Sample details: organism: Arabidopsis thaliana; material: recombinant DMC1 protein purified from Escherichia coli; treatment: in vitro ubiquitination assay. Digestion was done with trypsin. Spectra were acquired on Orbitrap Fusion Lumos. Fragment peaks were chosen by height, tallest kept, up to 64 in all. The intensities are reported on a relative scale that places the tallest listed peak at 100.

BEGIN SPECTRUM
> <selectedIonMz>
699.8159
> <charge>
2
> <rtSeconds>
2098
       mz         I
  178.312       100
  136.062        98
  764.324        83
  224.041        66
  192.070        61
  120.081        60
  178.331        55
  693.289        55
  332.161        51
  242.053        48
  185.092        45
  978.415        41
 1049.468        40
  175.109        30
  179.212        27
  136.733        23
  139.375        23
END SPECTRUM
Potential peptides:
1) TTFADVAGC[+71.0371]DEAK, probability 90%
Chemical formula: C58H91N15O23S
Precursor mass error: +2.8 ppm
Residues the ladder does not order: T1-F3, D5-V6, G8-K13
Marked peaks: 693.29: y6, 764.32: y7, 978.42: y9, 1049.47: y10, 185.09: b2-18, 332.16: b3-18, 175.11: a2, 120.08: imm. F